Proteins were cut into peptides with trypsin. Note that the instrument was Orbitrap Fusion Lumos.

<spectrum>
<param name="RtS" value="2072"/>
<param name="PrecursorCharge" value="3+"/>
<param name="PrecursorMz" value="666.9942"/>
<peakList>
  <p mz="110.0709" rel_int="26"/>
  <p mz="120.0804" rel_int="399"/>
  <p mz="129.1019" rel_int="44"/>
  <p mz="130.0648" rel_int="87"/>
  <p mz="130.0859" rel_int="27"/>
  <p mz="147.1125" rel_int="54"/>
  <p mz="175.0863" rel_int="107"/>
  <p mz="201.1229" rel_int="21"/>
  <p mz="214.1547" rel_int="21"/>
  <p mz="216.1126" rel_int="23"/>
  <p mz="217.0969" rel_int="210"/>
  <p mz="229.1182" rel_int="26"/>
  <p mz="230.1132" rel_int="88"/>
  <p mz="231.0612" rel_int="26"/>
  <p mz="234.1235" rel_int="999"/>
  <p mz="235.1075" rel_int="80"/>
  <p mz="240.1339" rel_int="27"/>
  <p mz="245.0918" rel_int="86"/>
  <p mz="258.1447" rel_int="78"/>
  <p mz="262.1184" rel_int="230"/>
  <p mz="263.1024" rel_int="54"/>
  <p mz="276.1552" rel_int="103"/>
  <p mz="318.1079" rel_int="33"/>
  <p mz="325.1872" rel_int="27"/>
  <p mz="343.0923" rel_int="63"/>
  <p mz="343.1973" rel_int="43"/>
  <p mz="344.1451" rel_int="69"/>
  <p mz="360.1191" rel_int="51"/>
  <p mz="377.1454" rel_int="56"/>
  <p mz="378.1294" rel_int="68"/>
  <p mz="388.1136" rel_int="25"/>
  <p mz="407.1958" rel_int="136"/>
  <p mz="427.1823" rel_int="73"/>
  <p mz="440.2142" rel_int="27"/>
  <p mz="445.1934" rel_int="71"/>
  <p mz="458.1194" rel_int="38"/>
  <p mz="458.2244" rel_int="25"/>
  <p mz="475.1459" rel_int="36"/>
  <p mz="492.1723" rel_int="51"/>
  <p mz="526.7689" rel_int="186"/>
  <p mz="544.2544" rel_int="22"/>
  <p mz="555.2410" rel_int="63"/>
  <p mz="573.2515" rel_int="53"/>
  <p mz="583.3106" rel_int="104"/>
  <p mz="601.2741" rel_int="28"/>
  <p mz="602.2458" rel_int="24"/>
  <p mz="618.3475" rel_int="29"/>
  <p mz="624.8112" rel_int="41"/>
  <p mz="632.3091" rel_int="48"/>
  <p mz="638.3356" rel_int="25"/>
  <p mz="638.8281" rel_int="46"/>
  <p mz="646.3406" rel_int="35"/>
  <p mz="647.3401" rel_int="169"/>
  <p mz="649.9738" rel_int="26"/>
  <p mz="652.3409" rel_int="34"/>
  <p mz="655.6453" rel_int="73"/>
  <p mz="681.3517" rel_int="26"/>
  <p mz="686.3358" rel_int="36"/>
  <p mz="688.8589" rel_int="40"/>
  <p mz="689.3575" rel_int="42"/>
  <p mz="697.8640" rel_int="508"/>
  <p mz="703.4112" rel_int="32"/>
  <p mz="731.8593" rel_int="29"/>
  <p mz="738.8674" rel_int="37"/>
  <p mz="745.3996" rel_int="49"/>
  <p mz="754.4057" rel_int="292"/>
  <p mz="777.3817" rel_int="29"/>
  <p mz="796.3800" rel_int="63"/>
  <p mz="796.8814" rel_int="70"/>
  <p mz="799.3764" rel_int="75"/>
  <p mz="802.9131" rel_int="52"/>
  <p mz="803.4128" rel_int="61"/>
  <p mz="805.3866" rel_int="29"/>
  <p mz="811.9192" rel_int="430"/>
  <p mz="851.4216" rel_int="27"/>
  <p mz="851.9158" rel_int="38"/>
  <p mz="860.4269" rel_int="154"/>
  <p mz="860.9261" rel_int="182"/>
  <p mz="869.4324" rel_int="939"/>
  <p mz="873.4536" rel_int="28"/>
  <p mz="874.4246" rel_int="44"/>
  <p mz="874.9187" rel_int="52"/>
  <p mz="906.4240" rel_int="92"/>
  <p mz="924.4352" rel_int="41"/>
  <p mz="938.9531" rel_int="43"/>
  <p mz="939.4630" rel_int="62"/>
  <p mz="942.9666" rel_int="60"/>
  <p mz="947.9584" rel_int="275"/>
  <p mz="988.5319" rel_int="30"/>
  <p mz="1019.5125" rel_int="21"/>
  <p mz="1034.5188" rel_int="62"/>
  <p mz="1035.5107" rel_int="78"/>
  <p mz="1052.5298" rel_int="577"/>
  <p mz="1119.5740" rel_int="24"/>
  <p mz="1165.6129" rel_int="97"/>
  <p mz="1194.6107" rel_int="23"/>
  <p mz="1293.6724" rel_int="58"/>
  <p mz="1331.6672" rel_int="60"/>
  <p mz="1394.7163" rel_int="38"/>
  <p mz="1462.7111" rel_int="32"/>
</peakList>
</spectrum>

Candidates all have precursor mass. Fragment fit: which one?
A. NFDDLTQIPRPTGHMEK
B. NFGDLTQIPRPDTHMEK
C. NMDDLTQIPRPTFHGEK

A; NFDDLTQIPRPTGHMEK. For the b and y ions, the match counts are 21 for A, 8 for B and 3 for C.

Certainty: firm
Matched peaks: immonium H = 110.0709, immonium F = 120.0804, y1-H2O = 129.1019, y1-NH3 = 130.0859, y1 = 147.1125, DL-CO internal = 201.1229, DL internal = 229.1182, TQ internal = 230.1132, DD internal = 231.0612, a2 = 234.1235, FD-CO internal = 235.1075, b2-NH3 = 245.0918, y2-H2O = 258.1447, b2 = 262.1184, FD internal = 263.1024, y2 = 276.1552, LTQ-H2O internal = 325.1872, LTQ internal = 343.1973, DDL internal = 344.1451, b3-NH3 = 360.1191, b3 = 377.1454, FDD internal = 378.1294, y3 = 407.1958, DDLT internal = 445.1934, DLTQ internal = 458.2244, b4-NH3 = 475.1459, b4 = 492.1723, y9^2 = 526.7689, y4 = 544.2544, y10^2 = 583.3106, y5 = 601.2741, y11-H2O^2 = 638.3356, y11-NH3^2 = 638.8281, PRPTGH internal = 646.3406, y11^2 = 647.3401, y12-H2O^2 = 688.8589, y12-H2O^2 isotope = 689.3575, y12^2 = 697.8640, y13-H2O^2 = 745.3996, y13^2 = 754.4057, y7 = 799.3764, y14-H2O^2 = 802.9131, y14-NH3^2 = 803.4128, y14^2 = 811.9192, y15-H2O^2 = 860.4269, y15-NH3^2 = 860.9261, y15^2 = 869.4324, y16^2 = 942.9666, y9-H2O = 1034.5188, y9-NH3 = 1035.5107, y9 = 1052.5298, y10 = 1165.6129, y11 = 1293.6724, y12 = 1394.7163